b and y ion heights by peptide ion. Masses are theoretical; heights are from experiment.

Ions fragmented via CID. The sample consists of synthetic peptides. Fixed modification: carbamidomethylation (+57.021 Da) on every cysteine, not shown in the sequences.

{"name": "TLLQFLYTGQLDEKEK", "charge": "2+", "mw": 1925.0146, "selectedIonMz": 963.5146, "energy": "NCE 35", "ms2": [[1210.595,100,"y10"],[946.484,82,"y8"],[1047.532,61,"y9"],[1323.679,55,"y11"],[1470.747,47,"y12"],[856.449,45,"y14++"],[735.877,25,"y12++"],[799.907,24,"y13++"],[889.463,17,"y7"],[879.497,16,"b7"],[761.404,16,"y6"],[648.320,14,"y5"],[533.293,13,"y4"],[716.434,12,"b6"],[912.991,12,"y15++"],[1393.736,12,"b12"],[1779.916,11,"b15"],[603.350,10,"b5"],[1598.806,10,"y13"],[1278.709,9,"b11"],[1165.625,9,"b10"],[825.940,8,"b14++"],[1037.567,7,"b9"],[890.462,7,"b15++"],[404.250,7,"y3"],[1522.779,6,"b13"],[524.269,5,"y9++"],[456.282,4,"b4"],[328.223,4,"b3"],[1711.890,4,"y14"],[662.343,3,"y11++"],[1650.874,3,"b14"],[276.155,1,"y2"]]}

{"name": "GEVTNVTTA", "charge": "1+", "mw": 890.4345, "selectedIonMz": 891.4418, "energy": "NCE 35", "ms2": [[802.394,100,"b8"],[600.299,99,"b6"],[701.346,62,"b7"],[705.378,17,"y7"],[606.309,11,"y6"],[501.230,8,"b5"],[505.262,6,"y5"],[387.187,3,"b4"],[286.140,2,"b3"],[391.219,1,"y4"],[292.150,1,"y3"]]}

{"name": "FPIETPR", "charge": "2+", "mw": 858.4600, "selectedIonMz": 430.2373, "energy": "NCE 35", "ms2": [[356.703,100,"y6++"],[615.346,44,"y5"],[502.262,23,"y4"],[245.128,12,"b2"],[373.219,12,"y3"],[712.399,9,"y6"],[358.213,5,"b3"],[308.177,5,"y5++"],[487.255,3,"b4"],[272.172,3,"y2"],[588.303,1,"b5"],[175.119,1,"y1"],[685.356,1,"b6"]]}

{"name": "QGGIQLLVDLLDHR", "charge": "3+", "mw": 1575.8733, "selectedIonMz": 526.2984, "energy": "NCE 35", "ms2": [[611.351,100,"y10++"],[547.322,64,"y9++"],[490.780,50,"y8++"],[312.178,22,"y2"],[696.404,18,"y12++"],[768.400,18,"y6"],[540.289,15,"y4"],[384.704,14,"y6++"],[427.205,14,"y3"],[724.915,13,"y13++"],[327.190,12,"y5++"],[867.468,8,"y7"],[653.373,6,"y5"],[356.193,5,"b4"],[156.593,3,"y2++"],[667.893,2,"y11++"],[710.420,2,"b7"],[175.119,2,"y1"],[270.648,2,"y4++"],[597.336,1,"b6"],[243.109,1,"b3"],[701.888,1,"b13++"],[924.515,1,"b9"],[214.106,1,"y3++"],[980.552,1,"y8"],[809.488,1,"b8"],[186.087,1,"b2"],[1037.599,1,"b10"],[1265.710,1,"b12"],[434.238,1,"y7++"],[1150.683,1,"b11"]]}

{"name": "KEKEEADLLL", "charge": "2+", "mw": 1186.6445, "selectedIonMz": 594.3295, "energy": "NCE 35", "ms2": [[528.782,100,"b9++"],[515.282,54,"b4"],[943.473,25,"b8"],[472.240,23,"b8++"],[830.389,12,"b7"],[245.186,8,"y2"],[715.362,8,"b6"],[644.325,7,"b5"],[1059.557,4,"y9"],[1056.557,3,"b9"],[415.698,3,"b7++"],[358.185,2,"b6++"],[358.270,2,"y3"],[930.514,2,"y8"],[386.240,2,"b3"],[258.145,1,"b2"],[544.334,1,"y5"],[802.419,1,"y7"],[673.377,1,"y6"],[530.282,1,"y9++"],[465.761,1,"y8++"]]}